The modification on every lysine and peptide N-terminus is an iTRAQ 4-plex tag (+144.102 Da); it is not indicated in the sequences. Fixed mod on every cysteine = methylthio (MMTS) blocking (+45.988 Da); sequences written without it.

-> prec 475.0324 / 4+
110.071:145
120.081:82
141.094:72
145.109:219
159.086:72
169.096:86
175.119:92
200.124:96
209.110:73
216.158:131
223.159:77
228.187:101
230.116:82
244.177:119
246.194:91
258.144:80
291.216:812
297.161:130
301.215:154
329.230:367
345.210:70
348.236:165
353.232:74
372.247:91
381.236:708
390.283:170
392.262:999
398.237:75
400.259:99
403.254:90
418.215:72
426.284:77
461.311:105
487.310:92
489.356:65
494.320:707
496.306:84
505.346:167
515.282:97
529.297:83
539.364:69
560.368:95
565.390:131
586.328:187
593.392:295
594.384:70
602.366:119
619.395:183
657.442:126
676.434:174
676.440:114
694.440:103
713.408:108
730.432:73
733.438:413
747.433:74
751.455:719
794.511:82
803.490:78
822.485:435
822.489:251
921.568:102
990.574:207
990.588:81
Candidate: VHIVTGAVSAAQNITK [firm]
Modifications: only the fixed ones; Formula: C78[13C]6H145N23[15N]2O24; Mass error: -1.7 ppm; Bonds covered: 12 of 15; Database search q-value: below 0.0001; Protein: Cell division protein FtsA (ftsA, A0A2W1K6W7); Protein's organism: Acidithiobacillus ferrooxidans; Order not fixed by the main ion series: S9-Q12
Assigned peaks: immonium H (110.07); tag ion (145.11); b_1 (244.18); internal VTG (258.14); y_1 (291.22); b_2 (381.24); y_2 (392.26); b_3 (494.32); y_3 (505.35); a_4 (565.39); b_4 (593.39); y_4-NH3 (602.37); y_4 (619.40); b_5-H2O (676.43); b_5 (694.44); y_5-NH3 (730.43); b_6-H2O (733.44); b_6 (751.46); b_7 (822.49); b_8 (921.57); b_9-H2O (990.59)

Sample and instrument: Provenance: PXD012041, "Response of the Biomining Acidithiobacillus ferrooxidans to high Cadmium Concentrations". Sample species: Acidithiobacillus ferrooxidans ATCC 53993. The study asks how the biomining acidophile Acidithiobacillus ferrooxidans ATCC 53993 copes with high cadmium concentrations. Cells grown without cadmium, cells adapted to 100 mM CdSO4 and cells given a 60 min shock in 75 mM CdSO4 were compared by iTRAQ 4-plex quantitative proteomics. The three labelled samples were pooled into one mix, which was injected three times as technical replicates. Conditions of this sample: strain: ATCC 53993; material: cells; itraq mix: control (114), adapted to 100 mM CdSO4 (115), 60 min shock in 75 mM CdSO4 (116). Digestion enzyme: trypsin. Spectrometer: TripleTOF 5600.